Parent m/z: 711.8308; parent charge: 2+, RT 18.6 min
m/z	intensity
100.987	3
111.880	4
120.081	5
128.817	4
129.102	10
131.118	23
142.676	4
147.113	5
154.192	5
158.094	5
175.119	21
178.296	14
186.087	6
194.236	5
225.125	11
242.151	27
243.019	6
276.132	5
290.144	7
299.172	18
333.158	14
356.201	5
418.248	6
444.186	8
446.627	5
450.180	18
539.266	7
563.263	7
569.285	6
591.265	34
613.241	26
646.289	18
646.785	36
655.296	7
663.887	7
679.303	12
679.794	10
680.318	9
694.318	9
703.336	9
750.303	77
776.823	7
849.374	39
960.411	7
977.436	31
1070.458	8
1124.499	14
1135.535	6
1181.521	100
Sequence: IQGFQVHYC(+57.02)DR
Confidence: almost certain
Mods: carbamidomethylation on C9
Elemental formula: C62H91N19O18S
Theoretical neutral mass: 1421.6510 Da
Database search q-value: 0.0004
Neutral mass: 1421.647 Da
Fragment ions: y1 (175.119), y2 (290.144), y3 (450.180), y4 (613.241), y5 (750.303), y6 (849.374), y7 (977.436), y8 (1124.499), y9 (1181.521), y9²⁺ (591.265), y10²⁺ (655.296), b2 (242.151), b3 (299.172), y1-NH3 (158.094), y7-NH3 (960.411), y10-H2O²⁺ (646.289), y10-NH3²⁺ (646.785), b2-NH3 (225.125), internal-QG (186.087), internal-QGF (333.158), immonium F (120.081)

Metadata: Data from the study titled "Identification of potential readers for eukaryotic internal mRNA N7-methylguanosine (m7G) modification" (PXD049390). Species: Homo sapiens. Sample conditions: strain: HepG2; material: cell lysate; extract: biotinylated RNA probe streptavidin pull-down; fraction: gel band 04. The proteins underwent trypsin digestion. For these measurements the instrument was Orbitrap Fusion Lumos.